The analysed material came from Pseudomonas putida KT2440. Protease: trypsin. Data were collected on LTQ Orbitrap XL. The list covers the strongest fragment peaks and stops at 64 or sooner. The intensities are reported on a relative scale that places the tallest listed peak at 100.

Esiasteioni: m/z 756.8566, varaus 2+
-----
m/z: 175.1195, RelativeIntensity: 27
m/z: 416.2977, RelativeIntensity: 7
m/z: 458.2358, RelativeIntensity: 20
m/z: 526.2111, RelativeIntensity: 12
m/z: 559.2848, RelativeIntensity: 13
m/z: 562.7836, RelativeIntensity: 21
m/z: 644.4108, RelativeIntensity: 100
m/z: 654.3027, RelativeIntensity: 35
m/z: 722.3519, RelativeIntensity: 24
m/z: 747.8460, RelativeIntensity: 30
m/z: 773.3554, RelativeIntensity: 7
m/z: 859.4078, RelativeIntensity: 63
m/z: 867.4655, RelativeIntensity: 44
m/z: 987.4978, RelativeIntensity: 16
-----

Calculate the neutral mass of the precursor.
Result 1511.699 Da; calc: (m/z − 1.00728) × 2.

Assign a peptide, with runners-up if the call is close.
MAGEHKHYTPGER
Conf.: secure, 99%
Lower-ranked matches: none

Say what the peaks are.
175.1195 y1; 458.2358 y4; 526.2111 b5; 559.2848 y5; 562.7836 y9++; 654.3027 b6; 722.3519 y6; 747.8460 precursor-H2O++; 773.3554 b7-H2O; 859.4078 y7; 987.4978 y8

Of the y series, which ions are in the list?
y1, y4, y5, y6, y7, y8 and y9.

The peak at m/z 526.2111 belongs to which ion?
You are looking at b5 at m/z 526.2111, which corresponds to the first 5 residues (MAGEH), charge 1+.

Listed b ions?
b5 and b6.

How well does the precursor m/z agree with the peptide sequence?
Computed m/z 756.8542, giving +3.1 ppm error.